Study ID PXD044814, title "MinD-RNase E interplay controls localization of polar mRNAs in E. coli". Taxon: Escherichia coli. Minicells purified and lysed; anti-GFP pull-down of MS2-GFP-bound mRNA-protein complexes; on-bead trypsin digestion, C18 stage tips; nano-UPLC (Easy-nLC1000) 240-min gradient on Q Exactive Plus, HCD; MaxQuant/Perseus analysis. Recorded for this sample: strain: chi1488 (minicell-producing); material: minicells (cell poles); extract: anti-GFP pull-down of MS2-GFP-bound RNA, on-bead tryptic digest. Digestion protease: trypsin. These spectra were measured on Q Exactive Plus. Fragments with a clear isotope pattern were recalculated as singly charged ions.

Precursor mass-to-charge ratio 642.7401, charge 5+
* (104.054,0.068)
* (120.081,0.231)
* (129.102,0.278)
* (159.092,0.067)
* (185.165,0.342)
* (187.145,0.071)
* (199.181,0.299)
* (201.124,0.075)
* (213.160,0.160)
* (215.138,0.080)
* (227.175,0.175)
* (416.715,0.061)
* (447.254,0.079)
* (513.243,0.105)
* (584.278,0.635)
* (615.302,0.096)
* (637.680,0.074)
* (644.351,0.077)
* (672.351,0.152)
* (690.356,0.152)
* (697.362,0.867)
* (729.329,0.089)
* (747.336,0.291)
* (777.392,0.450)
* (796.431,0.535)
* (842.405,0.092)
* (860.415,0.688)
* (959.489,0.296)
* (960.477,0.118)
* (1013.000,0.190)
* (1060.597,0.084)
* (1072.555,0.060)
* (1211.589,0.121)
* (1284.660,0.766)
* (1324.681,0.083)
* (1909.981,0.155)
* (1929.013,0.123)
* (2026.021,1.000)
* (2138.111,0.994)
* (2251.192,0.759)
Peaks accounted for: 2138.111 = y20, 697.362 = y6, 2251.192 = y21, 860.415 = b8, 584.278 = y5, 796.431 = y7, 185.165 = LV-CO internal, 199.181 = LL-CO internal, 959.489 = b9, 747.336 = b7, 129.102 = y1-H2O, 1013.000 = y19 2+, 227.175 = LL internal, 213.160 = LV internal, 1909.981 = y18, 513.243 = y4, 842.405 = b8-H2O, 729.329 = b7-H2O, 215.138 = TL internal, 187.145 = TL-CO internal, 104.054 = imm. M, 1072.555 = b10
Call: MAKEGETLVLLDGTEAKLNADTLVIADHNK (prob. 90%)
PTMs: none
Molecular formula: C138H233N37O48S
Theoretical neutral mass: 3208.6649 Da
Mass error: -0.3 ppm
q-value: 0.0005
From protein: Phenylalanine--tRNA ligase beta subunit (pheT, Q8XE32)
Protein positions: 280-309
Protein's organism: Escherichia coli
Observed mass: 3208.664 Da